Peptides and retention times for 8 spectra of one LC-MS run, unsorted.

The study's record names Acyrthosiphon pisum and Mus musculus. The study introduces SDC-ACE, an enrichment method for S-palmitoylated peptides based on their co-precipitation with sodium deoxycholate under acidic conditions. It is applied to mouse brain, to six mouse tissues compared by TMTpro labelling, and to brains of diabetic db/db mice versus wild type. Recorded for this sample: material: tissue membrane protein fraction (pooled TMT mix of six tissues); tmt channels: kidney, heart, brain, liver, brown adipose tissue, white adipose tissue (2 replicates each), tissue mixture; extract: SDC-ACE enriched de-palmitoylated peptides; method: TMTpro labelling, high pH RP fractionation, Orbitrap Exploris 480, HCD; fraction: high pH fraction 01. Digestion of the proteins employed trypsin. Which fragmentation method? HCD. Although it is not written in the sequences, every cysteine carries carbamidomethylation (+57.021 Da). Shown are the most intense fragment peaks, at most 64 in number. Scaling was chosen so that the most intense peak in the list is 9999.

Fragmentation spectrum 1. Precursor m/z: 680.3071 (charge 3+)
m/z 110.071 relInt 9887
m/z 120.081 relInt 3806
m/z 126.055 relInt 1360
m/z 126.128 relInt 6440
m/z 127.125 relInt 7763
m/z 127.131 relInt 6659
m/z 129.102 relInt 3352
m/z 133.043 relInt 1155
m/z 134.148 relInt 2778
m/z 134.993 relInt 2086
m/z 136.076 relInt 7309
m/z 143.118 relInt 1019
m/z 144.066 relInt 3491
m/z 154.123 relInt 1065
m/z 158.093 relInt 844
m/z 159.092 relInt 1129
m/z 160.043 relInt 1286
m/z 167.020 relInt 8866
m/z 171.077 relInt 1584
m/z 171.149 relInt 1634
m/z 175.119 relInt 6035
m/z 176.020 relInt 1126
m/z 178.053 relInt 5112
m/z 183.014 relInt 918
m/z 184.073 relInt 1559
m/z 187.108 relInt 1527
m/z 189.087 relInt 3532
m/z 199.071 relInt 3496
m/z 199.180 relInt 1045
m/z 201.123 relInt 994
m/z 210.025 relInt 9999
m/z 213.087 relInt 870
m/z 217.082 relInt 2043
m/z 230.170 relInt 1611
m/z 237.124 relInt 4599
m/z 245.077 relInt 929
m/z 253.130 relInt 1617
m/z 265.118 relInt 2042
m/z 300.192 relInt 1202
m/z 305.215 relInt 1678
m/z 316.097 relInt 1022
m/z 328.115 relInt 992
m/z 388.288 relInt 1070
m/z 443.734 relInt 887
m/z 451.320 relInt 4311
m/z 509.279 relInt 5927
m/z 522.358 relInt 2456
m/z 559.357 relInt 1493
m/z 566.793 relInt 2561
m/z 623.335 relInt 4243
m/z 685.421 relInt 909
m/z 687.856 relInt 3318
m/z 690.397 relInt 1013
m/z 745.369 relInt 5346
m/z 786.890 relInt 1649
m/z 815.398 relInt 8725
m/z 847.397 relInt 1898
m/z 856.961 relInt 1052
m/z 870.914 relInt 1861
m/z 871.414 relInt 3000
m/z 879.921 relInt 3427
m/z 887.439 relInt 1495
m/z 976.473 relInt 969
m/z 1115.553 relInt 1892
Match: DTEGM(ox)DEIDLAEMELRR, 0.99
Fragment annotation:
y14-CH4SO(2+): 815.398
y1: 175.119
y8(2+): 509.279
y12(2+): 745.369
y10(2+): 623.335
a2: 189.087
b2-H2O: 199.071
y11(2+): 687.856
y9(2+): 566.793
b2: 217.082
y14(2+): 847.397
y9-NH3: 1115.553
y7-NH3: 887.439
b3-H2O: 328.115
y7-H2O(2+): 443.734
y1-NH3: 158.093
tR = 73.0 min

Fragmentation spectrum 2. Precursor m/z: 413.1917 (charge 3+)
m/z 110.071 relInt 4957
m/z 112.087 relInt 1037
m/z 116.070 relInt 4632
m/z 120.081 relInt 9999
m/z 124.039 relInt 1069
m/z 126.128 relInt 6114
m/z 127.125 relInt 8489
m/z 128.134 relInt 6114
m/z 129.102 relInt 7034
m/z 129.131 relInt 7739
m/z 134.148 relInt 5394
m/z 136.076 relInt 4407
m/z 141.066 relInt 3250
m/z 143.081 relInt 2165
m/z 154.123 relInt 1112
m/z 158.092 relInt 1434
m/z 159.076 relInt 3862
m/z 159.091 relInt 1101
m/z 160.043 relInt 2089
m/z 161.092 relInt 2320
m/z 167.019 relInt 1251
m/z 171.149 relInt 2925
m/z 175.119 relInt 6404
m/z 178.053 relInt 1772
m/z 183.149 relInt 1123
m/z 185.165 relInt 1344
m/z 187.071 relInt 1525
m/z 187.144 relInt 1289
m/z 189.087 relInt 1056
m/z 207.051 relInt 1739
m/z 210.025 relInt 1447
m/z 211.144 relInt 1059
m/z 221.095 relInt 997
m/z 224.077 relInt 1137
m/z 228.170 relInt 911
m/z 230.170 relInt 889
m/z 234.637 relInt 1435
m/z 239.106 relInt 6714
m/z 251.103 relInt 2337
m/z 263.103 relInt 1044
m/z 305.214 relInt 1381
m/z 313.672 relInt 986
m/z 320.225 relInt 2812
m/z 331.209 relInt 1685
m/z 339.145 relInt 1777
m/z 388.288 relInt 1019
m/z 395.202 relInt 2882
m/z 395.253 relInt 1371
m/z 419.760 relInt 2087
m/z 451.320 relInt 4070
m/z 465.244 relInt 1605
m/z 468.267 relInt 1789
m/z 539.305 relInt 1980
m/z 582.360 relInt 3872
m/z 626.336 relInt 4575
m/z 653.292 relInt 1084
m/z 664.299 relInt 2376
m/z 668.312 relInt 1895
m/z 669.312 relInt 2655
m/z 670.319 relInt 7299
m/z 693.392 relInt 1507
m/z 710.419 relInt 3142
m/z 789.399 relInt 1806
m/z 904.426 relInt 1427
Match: GEFDYSAHGVR, 0.99
Fragment annotation:
Imm-F: 120.081
y1: 175.119
Imm-H: 110.071
y6: 626.336
Imm-Y: 136.076
a2: 159.076
y7(2+): 395.202
y5: 539.305
y7: 789.399
y4: 468.267
y3: 331.209
b2: 187.071
y4(2+): 234.637
y1-NH3: 158.092
y8: 904.426
Imm-R-NH3: 112.087
y6(2+): 313.672
tR = 39.1 min

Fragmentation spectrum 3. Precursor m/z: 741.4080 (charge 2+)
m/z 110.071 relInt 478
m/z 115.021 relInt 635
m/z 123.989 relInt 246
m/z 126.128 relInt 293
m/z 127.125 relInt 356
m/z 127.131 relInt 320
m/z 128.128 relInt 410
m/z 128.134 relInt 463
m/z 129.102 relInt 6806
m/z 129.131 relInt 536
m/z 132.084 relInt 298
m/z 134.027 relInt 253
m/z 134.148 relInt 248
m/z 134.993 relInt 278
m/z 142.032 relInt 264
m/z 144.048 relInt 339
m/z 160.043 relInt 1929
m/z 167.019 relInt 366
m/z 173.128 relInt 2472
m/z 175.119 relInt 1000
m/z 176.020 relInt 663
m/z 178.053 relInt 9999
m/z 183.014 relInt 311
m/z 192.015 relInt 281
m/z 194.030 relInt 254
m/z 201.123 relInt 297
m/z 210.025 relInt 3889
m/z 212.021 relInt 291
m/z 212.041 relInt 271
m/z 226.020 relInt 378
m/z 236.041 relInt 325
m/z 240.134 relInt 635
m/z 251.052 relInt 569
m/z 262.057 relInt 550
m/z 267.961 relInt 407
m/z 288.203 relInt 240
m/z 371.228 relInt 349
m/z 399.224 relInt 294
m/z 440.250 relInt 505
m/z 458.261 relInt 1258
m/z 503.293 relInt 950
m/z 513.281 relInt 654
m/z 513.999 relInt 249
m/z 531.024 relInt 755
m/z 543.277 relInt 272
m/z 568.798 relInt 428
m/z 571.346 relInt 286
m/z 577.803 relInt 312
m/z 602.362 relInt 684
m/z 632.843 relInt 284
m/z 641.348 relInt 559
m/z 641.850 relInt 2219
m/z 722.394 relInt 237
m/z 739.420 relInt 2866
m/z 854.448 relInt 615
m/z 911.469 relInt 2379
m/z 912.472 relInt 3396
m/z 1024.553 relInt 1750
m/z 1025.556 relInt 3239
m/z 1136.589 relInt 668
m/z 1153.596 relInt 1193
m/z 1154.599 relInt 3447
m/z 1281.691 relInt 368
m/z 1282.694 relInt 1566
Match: SIKELGDHVTNLR, 0.99
Fragment annotation:
y6: 739.420
a2: 173.128
y8: 911.469
y9: 1024.553
b4: 458.261
y10: 1153.596
y1: 175.119
y4: 503.293
y5: 602.362
y7: 854.448
y11(2+): 641.348
b4-H2O: 440.250
Imm-H: 110.071
y11: 1281.691
IKE internal: 371.228
b2: 201.123
b5: 571.346
y2: 288.203
y6-NH3: 722.394
tR = 44.7 min

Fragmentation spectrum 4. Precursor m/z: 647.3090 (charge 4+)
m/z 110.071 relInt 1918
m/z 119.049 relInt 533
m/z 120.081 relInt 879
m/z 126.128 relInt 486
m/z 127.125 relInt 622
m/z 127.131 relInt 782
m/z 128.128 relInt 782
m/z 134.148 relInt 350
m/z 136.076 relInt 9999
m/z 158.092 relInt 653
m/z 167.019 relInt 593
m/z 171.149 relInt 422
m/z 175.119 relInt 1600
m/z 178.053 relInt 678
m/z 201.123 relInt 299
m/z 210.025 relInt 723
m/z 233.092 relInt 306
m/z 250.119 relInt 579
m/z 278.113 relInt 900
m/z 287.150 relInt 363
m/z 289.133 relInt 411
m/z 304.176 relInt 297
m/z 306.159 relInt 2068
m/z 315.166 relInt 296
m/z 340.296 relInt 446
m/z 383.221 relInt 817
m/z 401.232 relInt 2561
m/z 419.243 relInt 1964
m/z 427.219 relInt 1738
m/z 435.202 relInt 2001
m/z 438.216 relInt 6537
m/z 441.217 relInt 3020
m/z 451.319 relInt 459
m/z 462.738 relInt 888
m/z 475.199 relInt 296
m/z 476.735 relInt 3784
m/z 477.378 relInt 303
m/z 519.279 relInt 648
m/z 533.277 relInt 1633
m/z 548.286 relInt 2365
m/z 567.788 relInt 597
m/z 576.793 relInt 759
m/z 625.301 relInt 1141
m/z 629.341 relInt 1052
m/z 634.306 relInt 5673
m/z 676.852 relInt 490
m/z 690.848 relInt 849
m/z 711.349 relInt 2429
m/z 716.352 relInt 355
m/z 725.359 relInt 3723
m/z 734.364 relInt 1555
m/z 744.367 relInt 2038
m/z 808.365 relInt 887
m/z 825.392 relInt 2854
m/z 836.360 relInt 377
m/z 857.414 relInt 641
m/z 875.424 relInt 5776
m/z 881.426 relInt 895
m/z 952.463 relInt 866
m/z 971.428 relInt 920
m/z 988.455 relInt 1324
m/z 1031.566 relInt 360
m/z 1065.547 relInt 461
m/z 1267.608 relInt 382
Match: FRIPDDHAISDLSMYNYIEMR, 0.99
Fragment annotation:
Imm-Y: 136.076
b11(2+): 634.306
b8(2+): 476.735
b13-H2O(2+): 725.359
b7(2+): 441.217
y6: 825.392
y5: 711.349
y4: 548.286
y2: 306.159
b6: 744.367
y3: 435.202
Imm-H: 110.071
b9(2+): 533.277
y1: 175.119
b13(2+): 734.364
y7: 988.455
b11-H2O(2+): 625.301
b5: 629.341
y7-NH3: 971.428
YN internal: 278.113
b7: 881.426
y6-NH3: 808.365
Imm-F: 120.081
b8: 952.463
b12(2+): 690.848
b10(2+): 576.793
y1-NH3: 158.092
b10-H2O(2+): 567.788
YN-CO internal: 250.119
b9: 1065.547
y2-NH3: 289.133
b11: 1267.608
b2-NH3: 287.150
IS internal: 201.123
b2: 304.176
tR = 84.1 min

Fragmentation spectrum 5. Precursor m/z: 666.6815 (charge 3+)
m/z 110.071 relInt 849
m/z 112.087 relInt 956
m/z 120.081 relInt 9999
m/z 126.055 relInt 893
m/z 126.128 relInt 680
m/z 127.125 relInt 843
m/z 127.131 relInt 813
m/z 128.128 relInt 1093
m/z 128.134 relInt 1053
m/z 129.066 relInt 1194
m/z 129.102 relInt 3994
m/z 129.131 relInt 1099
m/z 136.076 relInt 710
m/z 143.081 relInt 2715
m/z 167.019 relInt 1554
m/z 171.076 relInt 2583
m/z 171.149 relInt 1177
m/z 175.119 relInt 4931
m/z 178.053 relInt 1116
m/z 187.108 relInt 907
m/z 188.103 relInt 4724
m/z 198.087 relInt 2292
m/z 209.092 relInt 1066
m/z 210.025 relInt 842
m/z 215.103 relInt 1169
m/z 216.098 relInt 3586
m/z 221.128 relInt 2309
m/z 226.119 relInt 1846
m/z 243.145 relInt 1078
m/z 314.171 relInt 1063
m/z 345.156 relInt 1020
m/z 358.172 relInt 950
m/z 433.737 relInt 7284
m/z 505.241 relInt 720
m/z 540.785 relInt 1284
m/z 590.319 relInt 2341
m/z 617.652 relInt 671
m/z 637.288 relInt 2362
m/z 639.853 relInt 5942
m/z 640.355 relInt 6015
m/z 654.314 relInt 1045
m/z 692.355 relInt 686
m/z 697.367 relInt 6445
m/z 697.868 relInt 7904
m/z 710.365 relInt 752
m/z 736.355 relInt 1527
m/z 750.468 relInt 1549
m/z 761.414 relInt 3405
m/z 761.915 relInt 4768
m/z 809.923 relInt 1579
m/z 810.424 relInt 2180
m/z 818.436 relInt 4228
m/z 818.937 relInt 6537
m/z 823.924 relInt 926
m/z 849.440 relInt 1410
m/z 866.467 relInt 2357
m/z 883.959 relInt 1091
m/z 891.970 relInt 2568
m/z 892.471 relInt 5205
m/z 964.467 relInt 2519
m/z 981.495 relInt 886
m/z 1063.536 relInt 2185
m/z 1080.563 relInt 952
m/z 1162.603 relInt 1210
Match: NTFNKDVVVDLVCYRR, 0.99
Fragment annotation:
Imm-F: 120.081
y11(2+)+i: 697.868
y6(2+): 433.737
y13(2+)+i: 818.937
y11(2+): 697.367
y10(2+)+i: 640.355
y10(2+): 639.853
y14(2+)+i: 892.471
y1: 175.119
y12(2+)+i: 761.915
a2: 188.103
y13(2+): 818.436
b2: 216.098
y12(2+): 761.414
y14(2+): 891.970
y7-NH3: 964.467
y4-NH3: 637.288
y6: 866.467
y9(2+): 590.319
b2-H2O: 198.087
y8-NH3: 1063.536
y13-NH3(2+)+i: 810.424
y13-NH3(2+): 809.923
y5-NH3: 736.355
y6-NH3: 849.440
y8(2+): 540.785
y9-NH3: 1162.603
DV internal: 215.103
NK internal: 243.145
DVV internal: 314.171
y4: 654.314
b3-H2O: 345.156
Imm-R-NH3: 112.087
y8: 1080.563
NKD internal: 358.172
DV-CO internal: 187.108
y7: 981.495
FNKD internal: 505.241
Imm-Y: 136.076
tR = 68.2 min

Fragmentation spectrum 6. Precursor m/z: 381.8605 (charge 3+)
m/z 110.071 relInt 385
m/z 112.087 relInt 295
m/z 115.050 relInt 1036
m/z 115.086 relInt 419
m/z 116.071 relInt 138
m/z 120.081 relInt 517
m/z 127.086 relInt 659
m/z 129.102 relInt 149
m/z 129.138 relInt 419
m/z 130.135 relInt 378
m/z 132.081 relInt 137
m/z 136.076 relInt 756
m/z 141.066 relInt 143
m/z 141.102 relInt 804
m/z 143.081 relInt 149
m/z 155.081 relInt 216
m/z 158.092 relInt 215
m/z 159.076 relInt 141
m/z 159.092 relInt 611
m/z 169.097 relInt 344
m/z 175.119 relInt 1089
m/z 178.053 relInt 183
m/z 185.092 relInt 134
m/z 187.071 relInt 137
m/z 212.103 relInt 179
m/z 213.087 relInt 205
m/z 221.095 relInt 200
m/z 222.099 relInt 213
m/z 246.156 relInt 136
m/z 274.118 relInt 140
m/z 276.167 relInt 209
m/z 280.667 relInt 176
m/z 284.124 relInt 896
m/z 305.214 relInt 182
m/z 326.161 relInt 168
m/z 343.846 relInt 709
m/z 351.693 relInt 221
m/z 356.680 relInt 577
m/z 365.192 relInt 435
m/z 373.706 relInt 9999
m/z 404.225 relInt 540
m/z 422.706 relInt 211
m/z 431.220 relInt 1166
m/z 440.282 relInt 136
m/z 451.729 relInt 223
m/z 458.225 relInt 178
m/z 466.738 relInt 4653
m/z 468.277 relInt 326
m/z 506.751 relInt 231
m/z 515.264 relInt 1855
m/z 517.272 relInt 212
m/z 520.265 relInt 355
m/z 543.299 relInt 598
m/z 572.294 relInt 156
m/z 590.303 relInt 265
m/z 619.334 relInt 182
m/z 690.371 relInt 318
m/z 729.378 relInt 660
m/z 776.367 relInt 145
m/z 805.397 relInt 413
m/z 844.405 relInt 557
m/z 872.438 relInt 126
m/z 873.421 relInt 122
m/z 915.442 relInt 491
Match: GGPADWRQTR, 0.99
Fragment annotation:
y5(2+): 373.706
y7(2+): 466.738
y8(2+): 515.264
y6(2+): 431.220
y1: 175.119
b2: 115.050
PAD internal: 284.124
PA-CO internal: 141.102
y8(3+): 343.846
y5-NH3: 729.378
GP-CO internal: 127.086
Imm-W: 159.092
y4-NH3: 543.299
y6-NH3: 844.405
y3: 404.225
y7-NH3: 915.442
y5-NH3(2+): 365.192
PA internal: 169.097
Imm-R-NH3: 112.087
y8-NH3(2+): 506.751
GP internal: 155.081
y1-NH3: 158.092
y6-NH3(2+): 422.706
y2: 276.167
b3: 212.103
y7-NH3(2+): 458.225
y4(2+): 280.667
WRQT internal: 572.294
AD-CO internal: 159.076
AD internal: 187.071
Another precursor seems to contribute: AAVPDAVGKCR [z=3] - b2 143.081, y4 520.265, y5 619.334, y6 690.371, y7 805.397
tR = 29.9 min

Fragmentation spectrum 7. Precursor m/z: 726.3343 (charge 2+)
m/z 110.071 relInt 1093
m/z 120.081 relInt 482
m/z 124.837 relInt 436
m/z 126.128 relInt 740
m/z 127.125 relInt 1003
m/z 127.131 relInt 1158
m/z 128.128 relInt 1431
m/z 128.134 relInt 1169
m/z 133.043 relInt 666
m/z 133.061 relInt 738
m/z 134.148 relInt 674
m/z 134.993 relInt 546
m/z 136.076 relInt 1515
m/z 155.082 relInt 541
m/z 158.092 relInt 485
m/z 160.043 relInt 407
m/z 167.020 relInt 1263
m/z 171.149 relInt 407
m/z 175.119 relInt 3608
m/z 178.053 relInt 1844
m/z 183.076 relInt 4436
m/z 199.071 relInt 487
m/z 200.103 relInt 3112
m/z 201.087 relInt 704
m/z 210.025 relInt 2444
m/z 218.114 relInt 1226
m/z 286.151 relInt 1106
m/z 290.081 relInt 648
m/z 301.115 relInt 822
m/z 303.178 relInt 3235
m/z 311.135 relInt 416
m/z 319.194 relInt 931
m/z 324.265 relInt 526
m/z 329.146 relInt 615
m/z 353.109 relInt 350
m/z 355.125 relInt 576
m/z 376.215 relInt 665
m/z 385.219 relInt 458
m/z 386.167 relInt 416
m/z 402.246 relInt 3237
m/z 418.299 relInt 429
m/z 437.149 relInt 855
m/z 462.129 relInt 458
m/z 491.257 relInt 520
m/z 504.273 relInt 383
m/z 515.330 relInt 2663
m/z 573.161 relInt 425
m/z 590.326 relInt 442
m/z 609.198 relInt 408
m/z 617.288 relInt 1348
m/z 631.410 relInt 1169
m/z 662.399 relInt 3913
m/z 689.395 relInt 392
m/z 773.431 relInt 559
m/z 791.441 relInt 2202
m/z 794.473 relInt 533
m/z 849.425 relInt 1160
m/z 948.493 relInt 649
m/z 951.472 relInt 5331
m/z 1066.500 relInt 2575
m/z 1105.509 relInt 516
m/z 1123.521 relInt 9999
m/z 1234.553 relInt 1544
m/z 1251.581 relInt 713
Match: (ac)-SAQGDCEFLVQR, 0.99
Fragment annotation:
y9: 1123.521
y7: 951.472
b2-H2O: 183.076
y5: 662.399
y1: 175.119
y3: 402.246
y2: 303.178
AQ internal: 200.103
y4: 515.330
y8: 1066.500
y6: 791.441
y10-NH3: 1234.553
y10-H2O(2+): 617.288
y2-NH3: 286.151
CEF internal: 437.149
QGD internal: 301.115
y10: 1251.581
b2: 201.087
Imm-C(cam): 133.043
CE internal: 290.081
b3: 329.146
y6-H2O: 773.431
y9-H2O: 1105.509
y1-NH3: 158.092
Imm-F: 120.081
y3-NH3: 385.219
GDCE internal: 462.129
b3-H2O: 311.135
b4: 386.167
tR = 61.5 min

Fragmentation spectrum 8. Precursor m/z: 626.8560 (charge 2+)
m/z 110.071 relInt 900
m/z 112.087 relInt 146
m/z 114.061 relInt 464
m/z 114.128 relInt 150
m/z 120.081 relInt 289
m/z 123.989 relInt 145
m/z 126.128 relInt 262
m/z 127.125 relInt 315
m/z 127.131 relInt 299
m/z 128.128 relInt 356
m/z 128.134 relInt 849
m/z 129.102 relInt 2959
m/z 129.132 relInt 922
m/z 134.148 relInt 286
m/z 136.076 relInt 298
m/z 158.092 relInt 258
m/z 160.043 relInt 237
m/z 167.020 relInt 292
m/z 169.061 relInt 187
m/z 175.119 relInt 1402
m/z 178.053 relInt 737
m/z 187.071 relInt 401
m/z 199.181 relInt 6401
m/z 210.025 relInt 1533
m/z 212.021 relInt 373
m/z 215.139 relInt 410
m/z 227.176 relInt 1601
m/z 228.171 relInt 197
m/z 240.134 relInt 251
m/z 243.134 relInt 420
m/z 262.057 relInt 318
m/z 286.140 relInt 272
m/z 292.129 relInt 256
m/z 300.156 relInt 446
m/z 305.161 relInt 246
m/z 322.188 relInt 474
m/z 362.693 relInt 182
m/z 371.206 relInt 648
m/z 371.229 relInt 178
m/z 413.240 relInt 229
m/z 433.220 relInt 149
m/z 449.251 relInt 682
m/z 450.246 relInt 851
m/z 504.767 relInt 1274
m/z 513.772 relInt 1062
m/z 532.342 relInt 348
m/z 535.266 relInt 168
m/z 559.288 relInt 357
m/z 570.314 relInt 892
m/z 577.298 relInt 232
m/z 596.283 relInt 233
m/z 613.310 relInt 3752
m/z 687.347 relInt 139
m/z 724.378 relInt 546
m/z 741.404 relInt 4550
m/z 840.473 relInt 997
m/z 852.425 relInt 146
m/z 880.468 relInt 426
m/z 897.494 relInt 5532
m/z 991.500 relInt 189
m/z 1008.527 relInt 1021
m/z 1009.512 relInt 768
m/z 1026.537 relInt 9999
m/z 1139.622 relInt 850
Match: LIEGVKYQFR, 0.99
Fragment annotation:
y8: 1026.537
a2: 199.181
y7: 897.494
y5: 741.404
y4: 613.310
b2: 227.176
y1: 175.119
y8-H2O(2+): 504.767
y8(2+): 513.772
y8-H2O: 1008.527
y6: 840.473
y9(2+): 570.314
y3: 450.246
y9: 1139.622
y8-NH3: 1009.512
y7(2+): 449.251
y5(2+): 371.206
y5-NH3: 724.378
y2: 322.188
IEG internal: 300.156
y7-NH3: 880.468
IE internal: 243.134
IE-CO internal: 215.139
EG internal: 187.071
Imm-Y: 136.076
Imm-F: 120.081
EGV internal: 286.140
y1-NH3: 158.092
YQ internal: 292.129
y2-NH3: 305.161
y4-NH3: 596.283
b4: 413.240
VK internal: 228.171
EG-H2O internal: 169.061
y5-NH3(2+): 362.693
y3-NH3: 433.220
Imm-R-NH3: 112.087
tR = 52.9 min